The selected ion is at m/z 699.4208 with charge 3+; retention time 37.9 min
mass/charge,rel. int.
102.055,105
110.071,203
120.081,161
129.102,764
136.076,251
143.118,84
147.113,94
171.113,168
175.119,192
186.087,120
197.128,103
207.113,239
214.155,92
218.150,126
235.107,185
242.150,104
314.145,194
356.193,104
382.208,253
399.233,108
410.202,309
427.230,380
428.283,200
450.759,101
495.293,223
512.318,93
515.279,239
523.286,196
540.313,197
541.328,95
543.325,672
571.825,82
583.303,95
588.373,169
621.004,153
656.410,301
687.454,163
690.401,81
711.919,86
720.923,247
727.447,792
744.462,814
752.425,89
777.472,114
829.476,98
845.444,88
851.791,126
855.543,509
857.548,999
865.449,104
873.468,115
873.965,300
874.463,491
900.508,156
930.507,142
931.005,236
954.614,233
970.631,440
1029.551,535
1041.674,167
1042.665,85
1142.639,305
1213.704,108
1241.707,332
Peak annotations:
mz,ion
727.447,y7+
543.325,y5+
1029.551,b9+
855.543,y8+
1241.707,b11+
1142.639,b10+
656.410,y6+
720.923,b13++
515.279,b9++
954.614,y9+
175.119,y1+
120.081,imm(F)
900.508,b8+
777.472,b14++
1213.704,a11+
102.055,imm(E)
450.759,b8++
829.476,b7+
711.919,b13-H2O++
571.825,b10++
Candidate: LFRPFPAAELVKALPATVR
P(correct): 0.99
Modified residues: none | Molecular formula: C100H162N26O23 | Error: +4.7 ppm | Share of listed intensity explained: 36% | Backbone bonds with an ion: 9 of 18 | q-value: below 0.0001 | Organism: Akkermansia muciniphila | Observed mass: 2095.241 Da
Probable second peptide in the scan: LGANAILGVSLAVAK, charge 2, m/z 698.93; its peaks: y1+ 147.113, b2+ 171.113, y2+ 218.150, b3+ 242.150, b4+ 356.193, b5+ 427.230, b6+ 540.313, y6+ 588.373, y8+ 744.462, y9+ 857.548, y10+ 970.631, y11+ 1041.674

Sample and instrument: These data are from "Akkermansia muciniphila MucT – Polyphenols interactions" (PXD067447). The sample under study is from Akkermansia muciniphila ATCC BAA-835. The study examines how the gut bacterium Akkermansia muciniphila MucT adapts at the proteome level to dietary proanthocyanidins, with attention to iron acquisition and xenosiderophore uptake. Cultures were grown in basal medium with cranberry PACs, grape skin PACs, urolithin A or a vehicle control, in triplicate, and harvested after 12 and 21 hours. Conditions of this sample: strain: MucT (ATCC BAA-835); material: cells; medium: basal medium; treatment: vehicle control; time: 12 h. The digest was prepared with trypsin. The fragmentation method was HCD, and the measurements were made on Orbitrap Exploris 480.